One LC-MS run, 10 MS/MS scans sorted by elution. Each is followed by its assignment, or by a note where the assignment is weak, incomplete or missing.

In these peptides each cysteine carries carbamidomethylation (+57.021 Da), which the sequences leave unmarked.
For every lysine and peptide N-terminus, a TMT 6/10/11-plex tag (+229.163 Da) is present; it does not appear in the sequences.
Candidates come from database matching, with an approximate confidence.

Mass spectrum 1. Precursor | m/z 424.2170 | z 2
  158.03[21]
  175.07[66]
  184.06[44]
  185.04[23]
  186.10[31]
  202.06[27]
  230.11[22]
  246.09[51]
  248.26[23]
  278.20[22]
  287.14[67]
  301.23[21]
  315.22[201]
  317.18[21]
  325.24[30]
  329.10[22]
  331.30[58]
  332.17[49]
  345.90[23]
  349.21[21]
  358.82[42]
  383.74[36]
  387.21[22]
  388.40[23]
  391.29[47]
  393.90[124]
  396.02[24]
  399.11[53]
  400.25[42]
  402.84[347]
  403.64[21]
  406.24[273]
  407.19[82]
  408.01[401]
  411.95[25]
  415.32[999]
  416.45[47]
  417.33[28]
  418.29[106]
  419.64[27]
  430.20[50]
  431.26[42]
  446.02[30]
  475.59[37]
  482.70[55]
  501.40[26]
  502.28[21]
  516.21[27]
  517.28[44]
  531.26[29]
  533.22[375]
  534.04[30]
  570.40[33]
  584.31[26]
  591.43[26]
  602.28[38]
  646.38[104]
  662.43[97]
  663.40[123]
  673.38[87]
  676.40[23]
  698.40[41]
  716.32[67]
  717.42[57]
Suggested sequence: no peptide assigned

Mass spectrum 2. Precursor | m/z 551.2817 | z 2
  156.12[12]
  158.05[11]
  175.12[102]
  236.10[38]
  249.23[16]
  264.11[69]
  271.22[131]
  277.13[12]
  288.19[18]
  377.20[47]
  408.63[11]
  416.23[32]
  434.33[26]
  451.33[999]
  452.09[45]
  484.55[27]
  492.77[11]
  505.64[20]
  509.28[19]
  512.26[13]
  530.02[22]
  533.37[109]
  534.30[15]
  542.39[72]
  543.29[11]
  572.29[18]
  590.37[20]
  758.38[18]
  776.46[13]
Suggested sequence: not identified

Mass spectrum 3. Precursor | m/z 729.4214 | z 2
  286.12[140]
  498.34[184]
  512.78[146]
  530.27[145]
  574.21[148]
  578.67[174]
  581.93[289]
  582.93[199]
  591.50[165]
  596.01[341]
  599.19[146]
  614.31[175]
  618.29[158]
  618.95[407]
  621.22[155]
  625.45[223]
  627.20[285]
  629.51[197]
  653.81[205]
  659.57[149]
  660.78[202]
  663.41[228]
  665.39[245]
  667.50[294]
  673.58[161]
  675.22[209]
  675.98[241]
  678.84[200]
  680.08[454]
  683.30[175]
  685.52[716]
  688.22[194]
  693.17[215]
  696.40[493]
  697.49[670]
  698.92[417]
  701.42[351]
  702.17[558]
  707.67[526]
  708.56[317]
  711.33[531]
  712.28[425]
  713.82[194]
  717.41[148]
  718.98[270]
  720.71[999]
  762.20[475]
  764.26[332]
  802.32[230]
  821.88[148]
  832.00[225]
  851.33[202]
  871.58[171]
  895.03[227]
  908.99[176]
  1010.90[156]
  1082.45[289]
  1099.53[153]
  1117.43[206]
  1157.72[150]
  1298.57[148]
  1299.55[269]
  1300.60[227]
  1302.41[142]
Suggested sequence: unidentified

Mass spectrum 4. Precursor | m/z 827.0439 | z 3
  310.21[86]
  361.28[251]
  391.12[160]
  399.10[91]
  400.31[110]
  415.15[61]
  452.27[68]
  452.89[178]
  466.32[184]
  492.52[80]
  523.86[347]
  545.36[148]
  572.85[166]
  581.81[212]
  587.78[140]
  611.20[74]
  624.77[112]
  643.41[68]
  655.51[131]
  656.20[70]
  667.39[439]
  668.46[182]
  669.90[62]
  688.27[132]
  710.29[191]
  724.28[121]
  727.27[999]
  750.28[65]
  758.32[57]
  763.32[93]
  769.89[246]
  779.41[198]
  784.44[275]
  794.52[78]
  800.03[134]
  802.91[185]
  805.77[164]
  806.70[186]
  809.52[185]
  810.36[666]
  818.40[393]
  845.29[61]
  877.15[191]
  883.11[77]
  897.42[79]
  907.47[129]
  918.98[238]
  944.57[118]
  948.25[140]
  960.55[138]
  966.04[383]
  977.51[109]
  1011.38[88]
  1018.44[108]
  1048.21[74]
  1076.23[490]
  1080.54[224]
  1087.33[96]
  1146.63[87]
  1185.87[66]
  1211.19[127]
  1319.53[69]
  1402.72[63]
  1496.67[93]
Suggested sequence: SSRLEEDDGDVAMSDAQDGPR (good, 85%)
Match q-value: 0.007
Explained peaks:
  310.21[86] = ?
  361.28[251] = ?
  391.12[160] = ?
  399.10[91] = ?
  400.31[110] = ?
  415.15[61] = ?
  452.27[68] = ?
  452.89[178] = ?
  466.32[184] = b6^2+
  492.52[80] = ?
  523.86[347] = b7^2+
  545.36[148] = ?
  572.85[166] = ?
  581.81[212] = ?
  587.78[140] = ?
  611.20[74] = ?
  624.77[112] = ?
  643.41[68] = y6
  655.51[131] = b4-18
  656.20[70] = ?
  667.39[439] = b10^2+
  668.46[182] = ?
  669.90[62] = ?
  688.27[132] = ?
  710.29[191] = ?
  724.28[121] = ?
  727.27[999] = ?
  750.28[65] = ?
  758.32[57] = y7
  763.32[93] = ?
  769.89[246] = ?
  779.41[198] = ?
  784.44[275] = b5-18
  794.52[78] = ?
  800.03[134] = ?
  802.91[185] = ?
  805.77[164] = ?
  806.70[186] = ?
  809.52[185] = ?
  810.36[666] = ?
  818.40[393] = ?
  845.29[61] = y8
  877.15[191] = ?
  883.11[77] = ?
  897.42[79] = ?
  907.47[129] = ?
  918.98[238] = b15^2+
  944.57[118] = ?
  948.25[140] = ?
  960.55[138] = y18^2+
  966.04[383] = ?
  977.51[109] = ?
  1011.38[88] = ?
  1018.44[108] = b17^2+ or a7
  1048.21[74] = ?
  1076.23[490] = b18^2+
  1080.54[224] = ?
  1087.33[96] = ?
  1146.63[87] = y11
  1185.87[66] = ?
  1211.19[127] = ?
  1319.53[69] = ?
  1402.72[63] = ?
  1496.67[93] = ?

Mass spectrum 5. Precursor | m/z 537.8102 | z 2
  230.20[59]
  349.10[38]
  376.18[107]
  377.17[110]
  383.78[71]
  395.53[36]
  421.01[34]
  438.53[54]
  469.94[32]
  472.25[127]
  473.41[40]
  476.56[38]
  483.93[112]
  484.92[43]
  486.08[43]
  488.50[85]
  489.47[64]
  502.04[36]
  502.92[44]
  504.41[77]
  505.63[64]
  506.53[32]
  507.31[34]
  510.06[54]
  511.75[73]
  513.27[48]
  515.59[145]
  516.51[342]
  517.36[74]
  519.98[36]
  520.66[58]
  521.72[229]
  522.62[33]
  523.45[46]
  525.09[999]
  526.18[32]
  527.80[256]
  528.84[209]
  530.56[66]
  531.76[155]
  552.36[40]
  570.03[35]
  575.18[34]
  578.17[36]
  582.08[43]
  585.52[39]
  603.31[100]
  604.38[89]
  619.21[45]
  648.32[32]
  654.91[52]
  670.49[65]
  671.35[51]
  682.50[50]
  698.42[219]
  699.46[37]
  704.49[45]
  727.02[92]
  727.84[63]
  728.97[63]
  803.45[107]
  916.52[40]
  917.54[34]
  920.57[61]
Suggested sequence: unassigned

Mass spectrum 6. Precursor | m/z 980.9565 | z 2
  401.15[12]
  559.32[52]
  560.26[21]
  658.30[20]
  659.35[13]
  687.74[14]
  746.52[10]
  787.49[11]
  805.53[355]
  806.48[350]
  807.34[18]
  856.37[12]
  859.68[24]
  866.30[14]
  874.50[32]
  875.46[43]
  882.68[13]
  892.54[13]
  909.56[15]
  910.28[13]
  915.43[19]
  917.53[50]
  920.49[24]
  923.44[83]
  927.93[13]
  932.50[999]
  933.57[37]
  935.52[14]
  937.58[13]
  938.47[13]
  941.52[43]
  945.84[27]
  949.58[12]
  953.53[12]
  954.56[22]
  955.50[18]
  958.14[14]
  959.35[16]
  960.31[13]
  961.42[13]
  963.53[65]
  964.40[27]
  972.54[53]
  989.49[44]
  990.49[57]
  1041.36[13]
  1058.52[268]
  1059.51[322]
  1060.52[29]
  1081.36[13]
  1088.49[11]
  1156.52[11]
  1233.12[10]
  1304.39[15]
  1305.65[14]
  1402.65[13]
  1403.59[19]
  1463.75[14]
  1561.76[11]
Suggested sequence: no confident match

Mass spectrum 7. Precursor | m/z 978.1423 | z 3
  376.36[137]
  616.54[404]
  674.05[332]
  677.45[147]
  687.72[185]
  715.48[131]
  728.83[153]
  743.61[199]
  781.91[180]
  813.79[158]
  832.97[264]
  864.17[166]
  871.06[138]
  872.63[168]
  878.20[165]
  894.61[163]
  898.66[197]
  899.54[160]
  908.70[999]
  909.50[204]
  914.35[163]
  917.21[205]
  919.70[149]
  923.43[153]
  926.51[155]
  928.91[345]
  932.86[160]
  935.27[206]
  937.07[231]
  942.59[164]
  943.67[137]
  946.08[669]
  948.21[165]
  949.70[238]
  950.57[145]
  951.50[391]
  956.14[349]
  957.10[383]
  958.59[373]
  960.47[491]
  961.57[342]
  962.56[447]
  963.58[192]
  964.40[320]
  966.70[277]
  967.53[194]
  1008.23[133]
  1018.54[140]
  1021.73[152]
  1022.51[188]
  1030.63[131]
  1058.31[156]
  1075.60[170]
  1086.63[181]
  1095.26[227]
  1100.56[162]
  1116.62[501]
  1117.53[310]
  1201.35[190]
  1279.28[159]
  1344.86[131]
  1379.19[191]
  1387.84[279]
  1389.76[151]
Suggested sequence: unassigned

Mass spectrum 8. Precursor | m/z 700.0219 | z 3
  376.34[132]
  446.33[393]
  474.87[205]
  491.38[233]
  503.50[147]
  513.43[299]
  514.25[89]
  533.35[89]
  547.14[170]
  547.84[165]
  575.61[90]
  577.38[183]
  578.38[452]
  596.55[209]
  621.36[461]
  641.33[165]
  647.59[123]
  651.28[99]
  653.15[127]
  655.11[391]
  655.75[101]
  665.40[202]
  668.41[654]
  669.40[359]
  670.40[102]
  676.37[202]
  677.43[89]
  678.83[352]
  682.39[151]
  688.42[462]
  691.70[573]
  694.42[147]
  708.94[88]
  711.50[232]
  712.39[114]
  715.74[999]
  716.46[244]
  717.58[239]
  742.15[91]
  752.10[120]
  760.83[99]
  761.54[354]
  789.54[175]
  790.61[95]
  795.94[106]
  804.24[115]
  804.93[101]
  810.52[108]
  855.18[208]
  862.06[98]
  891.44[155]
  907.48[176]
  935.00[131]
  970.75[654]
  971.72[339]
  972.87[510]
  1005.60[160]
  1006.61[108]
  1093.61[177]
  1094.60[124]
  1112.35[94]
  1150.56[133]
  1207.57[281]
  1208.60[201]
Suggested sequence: LASEYNWGGPESSDK (good, 95%)
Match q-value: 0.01
Explained peaks:
  376.34[132] = y1
  446.33[393] = y6^2+
  474.87[205] = y7^2+
  491.38[233] = y2
  503.50[147] = y8^2+
  513.43[299] = ?
  514.25[89] = ?
  533.35[89] = ?
  547.14[170] = ?
  547.84[165] = ?
  575.61[90] = ?
  577.38[183] = ?
  578.38[452] = y3
  596.55[209] = y9^2+
  621.36[461] = ?
  641.33[165] = ?
  647.59[123] = ?
  651.28[99] = ?
  653.15[127] = b10^2+ or y10^2+
  655.11[391] = ?
  655.75[101] = ?
  665.40[202] = y4
  668.41[654] = ?
  669.40[359] = ?
  670.40[102] = ?
  676.37[202] = ?
  677.43[89] = ?
  678.83[352] = ?
  682.39[151] = ?
  688.42[462] = ?
  691.70[573] = ?
  694.42[147] = ?
  708.94[88] = ?
  711.50[232] = ?
  712.39[114] = ?
  715.74[999] = ?
  716.46[244] = ?
  717.58[239] = ?
  742.15[91] = ?
  752.10[120] = b12-18^2+
  760.83[99] = b12^2+
  761.54[354] = ?
  789.54[175] = ?
  790.61[95] = ?
  795.94[106] = ?
  804.24[115] = ?
  804.93[101] = ?
  810.52[108] = ?
  855.18[208] = ?
  862.06[98] = b14^2+
  891.44[155] = y6
  907.48[176] = b6
  935.00[131] = ?
  970.75[654] = ?
  971.72[339] = ?
  972.87[510] = ?
  1005.60[160] = y8
  1006.61[108] = y8 isotope
  1093.61[177] = b7
  1094.60[124] = b7 isotope
  1112.35[94] = ?
  1150.56[133] = b8
  1207.57[281] = b9
  1208.60[201] = b9 isotope

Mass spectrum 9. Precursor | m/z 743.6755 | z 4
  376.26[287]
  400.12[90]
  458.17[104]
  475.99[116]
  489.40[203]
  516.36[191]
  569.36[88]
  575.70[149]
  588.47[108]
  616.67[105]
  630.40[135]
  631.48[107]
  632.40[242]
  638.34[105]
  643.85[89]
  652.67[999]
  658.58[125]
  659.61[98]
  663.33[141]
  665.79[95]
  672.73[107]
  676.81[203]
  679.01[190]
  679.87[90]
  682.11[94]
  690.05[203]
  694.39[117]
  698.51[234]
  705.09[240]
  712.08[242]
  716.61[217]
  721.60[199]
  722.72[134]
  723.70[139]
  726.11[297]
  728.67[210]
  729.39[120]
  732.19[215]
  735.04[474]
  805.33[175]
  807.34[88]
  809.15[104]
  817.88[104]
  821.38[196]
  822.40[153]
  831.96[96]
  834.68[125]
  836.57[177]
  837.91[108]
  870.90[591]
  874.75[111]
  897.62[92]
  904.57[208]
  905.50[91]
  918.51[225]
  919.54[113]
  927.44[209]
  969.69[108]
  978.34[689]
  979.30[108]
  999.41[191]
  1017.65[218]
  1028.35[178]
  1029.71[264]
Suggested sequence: not identified

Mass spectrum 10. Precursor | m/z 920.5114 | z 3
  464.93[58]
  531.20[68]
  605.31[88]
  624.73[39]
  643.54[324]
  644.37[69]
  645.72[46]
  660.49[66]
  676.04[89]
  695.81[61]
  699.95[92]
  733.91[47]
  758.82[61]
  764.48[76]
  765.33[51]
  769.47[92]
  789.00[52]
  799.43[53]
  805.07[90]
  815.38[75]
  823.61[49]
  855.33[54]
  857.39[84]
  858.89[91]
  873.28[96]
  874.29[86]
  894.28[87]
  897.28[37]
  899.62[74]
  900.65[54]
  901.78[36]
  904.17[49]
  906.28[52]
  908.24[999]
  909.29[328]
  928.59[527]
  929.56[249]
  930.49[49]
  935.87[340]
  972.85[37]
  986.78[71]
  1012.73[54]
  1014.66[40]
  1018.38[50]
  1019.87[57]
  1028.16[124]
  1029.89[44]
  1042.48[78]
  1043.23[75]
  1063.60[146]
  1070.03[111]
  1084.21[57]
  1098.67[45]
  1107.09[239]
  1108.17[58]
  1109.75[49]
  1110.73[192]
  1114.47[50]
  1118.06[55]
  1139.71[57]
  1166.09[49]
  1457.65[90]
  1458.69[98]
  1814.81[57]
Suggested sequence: no peptide assigned

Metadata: In terms of species, the sample is from Homo sapiens. Recorded for this sample: fraction: 2. Proteins were proteolysed with trypsin. Run on Orbitrap Fusion Lumos, fragmented with CID. The fragment scans are low resolution (about ±0.5 m/z).